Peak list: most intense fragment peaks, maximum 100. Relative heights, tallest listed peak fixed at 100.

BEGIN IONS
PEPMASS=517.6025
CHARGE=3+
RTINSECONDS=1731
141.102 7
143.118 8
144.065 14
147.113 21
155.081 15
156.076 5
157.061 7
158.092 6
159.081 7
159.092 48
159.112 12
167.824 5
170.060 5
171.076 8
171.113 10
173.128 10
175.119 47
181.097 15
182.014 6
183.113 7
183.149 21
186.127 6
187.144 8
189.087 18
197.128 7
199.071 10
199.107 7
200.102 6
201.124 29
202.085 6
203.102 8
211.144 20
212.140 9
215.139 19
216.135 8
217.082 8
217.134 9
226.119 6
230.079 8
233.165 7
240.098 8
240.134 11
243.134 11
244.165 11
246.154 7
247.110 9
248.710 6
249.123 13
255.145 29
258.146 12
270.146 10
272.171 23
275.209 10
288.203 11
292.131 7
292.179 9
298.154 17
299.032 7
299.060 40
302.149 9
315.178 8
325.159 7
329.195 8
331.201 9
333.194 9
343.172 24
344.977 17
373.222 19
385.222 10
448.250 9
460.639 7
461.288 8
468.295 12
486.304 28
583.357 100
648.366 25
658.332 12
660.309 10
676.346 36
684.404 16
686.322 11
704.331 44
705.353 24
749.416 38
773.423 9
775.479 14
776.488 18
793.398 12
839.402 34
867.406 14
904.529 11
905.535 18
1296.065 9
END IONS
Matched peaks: 175.119 y_1+ | 272.171 y_2+ | 373.222 y_3+ | 486.304 y_4+ | 583.357 y_5+ | 292.179 y_5++ | 684.404 y_6+ | 343.172 b_3+ | 704.331 b_6+ | 867.406 b_7+ | 158.092 y_1-NH3+ | 255.145 y_2-NH3+ | 468.295 y_4-H2O+ | 325.159 b_3-H2O+ | 686.322 b_6-H2O+ | 315.178 a_3+ | 676.346 a_6+ | 839.402 a_7+
Top hit: EGRPTYYTPLTPR
ID confidence: high
Could also be: n/a
Formula: C70H107N19O21
Calculated mass: 1549.7889 Da
Share of listed intensity explained: 34%
Backbone bonds with an ion: 8 of 12
From protein: Thioredoxin domain-containing protein 5 (MMYC01_206258, A0A175VZ79)
Residues: 425-437
Organism: Madurella mycetomatis
Observed mass: 1549.786 Da
Residues whose order the peaks leave open: E1-R3, P4-Y6

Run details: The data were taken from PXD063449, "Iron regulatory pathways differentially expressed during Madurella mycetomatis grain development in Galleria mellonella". Sample source (organism): Madurella mycetomatis. Protease: trypsin. Data were collected with HCD fragmentation on Q Exactive.